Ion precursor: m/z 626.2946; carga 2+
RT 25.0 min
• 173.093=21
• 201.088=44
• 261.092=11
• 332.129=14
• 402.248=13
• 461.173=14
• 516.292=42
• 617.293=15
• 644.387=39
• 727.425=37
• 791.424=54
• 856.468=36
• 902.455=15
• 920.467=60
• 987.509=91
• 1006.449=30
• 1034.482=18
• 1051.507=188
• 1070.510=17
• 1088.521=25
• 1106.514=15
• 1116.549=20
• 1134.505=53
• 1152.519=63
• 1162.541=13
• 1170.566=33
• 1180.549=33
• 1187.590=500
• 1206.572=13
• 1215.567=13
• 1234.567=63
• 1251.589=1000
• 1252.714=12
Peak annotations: 402.248 is y3; 516.292 is y4; 644.387 is y5; 791.424 is y6; 920.467 is y7; 1051.507 is y8; 1180.549 is y9; 201.088 is b2; 332.129 is b3; 461.173 is b4; 1006.449 is b8; 1134.505 is b9; 727.425 is y6-64; 856.468 is y7-64; 902.455 is y7-18; 987.509 is y8-64; 1034.482 is y8-17; 1116.549 is y9-64; 1162.541 is y9-18; 1070.510 is b9-64; 173.093 is a2; 1106.514 is a9; 617.293 is precursor-18^2; 1251.589 is precursor
Peptide call: AEMEM[+15.9949]KNRQV
How sure: 99%
Next best: none in contention
Formula: C49H86N16O18S2
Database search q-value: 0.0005
Protein: Crooked neck-like protein 1 (CRNKL1, Q9BZJ0)
Neutral mass: 1250.575 Da

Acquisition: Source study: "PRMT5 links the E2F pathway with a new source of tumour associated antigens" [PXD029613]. The biological source of the sample is Homo sapiens. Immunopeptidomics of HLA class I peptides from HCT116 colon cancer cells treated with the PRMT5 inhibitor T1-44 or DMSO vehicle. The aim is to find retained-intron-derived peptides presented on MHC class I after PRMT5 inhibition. Recorded for this sample: strain: HCT116; material: colon cancer cells. Undigested sample; no protease applied. Acquired on Orbitrap Fusion Lumos.